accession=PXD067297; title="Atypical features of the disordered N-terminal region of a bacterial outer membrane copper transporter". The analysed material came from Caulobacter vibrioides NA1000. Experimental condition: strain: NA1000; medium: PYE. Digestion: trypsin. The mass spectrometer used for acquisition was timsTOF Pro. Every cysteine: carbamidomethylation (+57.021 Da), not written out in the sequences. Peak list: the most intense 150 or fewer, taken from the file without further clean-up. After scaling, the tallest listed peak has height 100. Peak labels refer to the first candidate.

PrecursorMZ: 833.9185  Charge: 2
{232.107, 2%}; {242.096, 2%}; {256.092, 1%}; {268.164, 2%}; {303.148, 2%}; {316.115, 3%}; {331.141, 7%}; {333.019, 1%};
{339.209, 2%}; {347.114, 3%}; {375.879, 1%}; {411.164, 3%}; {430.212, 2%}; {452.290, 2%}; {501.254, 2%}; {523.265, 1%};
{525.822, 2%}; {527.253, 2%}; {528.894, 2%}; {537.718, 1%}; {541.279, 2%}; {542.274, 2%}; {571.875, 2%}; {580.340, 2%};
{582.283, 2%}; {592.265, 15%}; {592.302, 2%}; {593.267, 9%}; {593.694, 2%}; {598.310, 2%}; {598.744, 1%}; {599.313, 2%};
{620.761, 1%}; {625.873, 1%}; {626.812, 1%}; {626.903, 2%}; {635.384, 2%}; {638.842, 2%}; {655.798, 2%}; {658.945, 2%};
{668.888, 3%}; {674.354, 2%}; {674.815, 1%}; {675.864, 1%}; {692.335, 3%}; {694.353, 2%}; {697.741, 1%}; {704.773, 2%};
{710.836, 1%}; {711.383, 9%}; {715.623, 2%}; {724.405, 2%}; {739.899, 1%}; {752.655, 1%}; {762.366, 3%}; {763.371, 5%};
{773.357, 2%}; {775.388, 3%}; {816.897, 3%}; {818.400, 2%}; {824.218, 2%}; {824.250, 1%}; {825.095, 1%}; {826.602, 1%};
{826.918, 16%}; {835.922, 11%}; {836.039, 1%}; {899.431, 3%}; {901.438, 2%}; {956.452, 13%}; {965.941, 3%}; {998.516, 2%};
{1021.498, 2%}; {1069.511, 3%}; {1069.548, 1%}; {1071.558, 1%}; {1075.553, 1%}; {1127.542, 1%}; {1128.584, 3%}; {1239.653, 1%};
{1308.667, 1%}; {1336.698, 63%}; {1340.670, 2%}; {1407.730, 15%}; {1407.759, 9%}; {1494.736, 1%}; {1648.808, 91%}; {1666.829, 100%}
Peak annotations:
592.27 y4
762.37 y6
899.43 y7
956.45 y8
1069.55 y9
1239.65 y11
1336.70 y12
1407.73 y13
331.14 b3
541.28 b5
598.31 b6
711.38 b7
1075.55 b11
242.10 b2-H2O
411.16 b4-NH3
523.27 b5-H2O
694.35 b7-NH3
303.15 a3
1666.83 p
268.16 internal-PLG
593.27 y4 13C
Candidates:
- QMAPLGLGHAVWCAR - 99%
PTMs: only the fixed ones; Molecular formula: C73H115N23O18S2; Theoretical neutral mass: 1665.8232 Da; Error: -0.4 ppm; Share of listed intensity explained: 51%; Backbone bonds with an ion: 9 of 14; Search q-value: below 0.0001; Precursor neutral mass: 1665.822 Da; Order not shown by the fragments: Q1-M2, A10-V11, W12-R15